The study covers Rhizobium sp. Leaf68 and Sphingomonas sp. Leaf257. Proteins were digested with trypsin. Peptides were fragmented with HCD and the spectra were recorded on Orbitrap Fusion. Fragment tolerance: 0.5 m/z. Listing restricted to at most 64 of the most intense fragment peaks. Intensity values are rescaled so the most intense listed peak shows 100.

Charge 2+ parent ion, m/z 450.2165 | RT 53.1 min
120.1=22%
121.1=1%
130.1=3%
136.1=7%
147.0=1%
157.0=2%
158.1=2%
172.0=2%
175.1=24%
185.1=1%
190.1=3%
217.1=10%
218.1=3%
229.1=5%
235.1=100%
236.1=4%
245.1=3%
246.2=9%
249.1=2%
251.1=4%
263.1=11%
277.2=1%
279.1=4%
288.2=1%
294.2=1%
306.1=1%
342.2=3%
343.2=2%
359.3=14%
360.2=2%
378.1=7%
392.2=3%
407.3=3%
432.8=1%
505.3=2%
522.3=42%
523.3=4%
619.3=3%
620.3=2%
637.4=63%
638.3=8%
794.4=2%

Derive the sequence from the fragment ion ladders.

The precursor is at m/z 450.2165, its charge is 2+, and its neutral mass is 898.418 Da.

y series, C-terminal residue first, counted from water plus a proton (19.018):
y1 175.1: +156.1 = R
y2 246.2: +71.1 = A
y3 359.3: +113.1 = L/I
y4 522.3: +163.0 = Y
y5 637.4: +115.1 = D
Remainder from the last y ion to MH+: 262.0 = tentatively D + F, or D + M(+15.99), or M + M, or V + Y, order unknown

Starting from a proton (1.007), the b series reads from the N-terminus:
b2 263.1: +262.1 = tentatively D + F, or D + M(+15.99), or M + M, or V + Y, order unknown
b3 378.1: +115.0 = D

What the steps support is <262.1>DYLAR; they leave the rest open. Read L as L or I.

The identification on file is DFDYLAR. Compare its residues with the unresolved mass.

262.1 = DF (calculated 262.095)
The whole peptide comes to 898.418 Da, against 898.418 measured.

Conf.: 99%
What each peak is: imm(F) (120.1) | imm(Y) (136.1) | y1+ (175.1) | y2-NH3+ (229.1) | a2+ (235.1) | b2-H2O+ (245.1) | y2+ (246.2) | b2+ (263.1) | y3-NH3+ (342.2) | y3+ (359.3) | b3+ (378.1) | y4+ (522.3) | y5-H2O+ (619.3) | y5+ (637.4) | y5+ M+1 (638.3)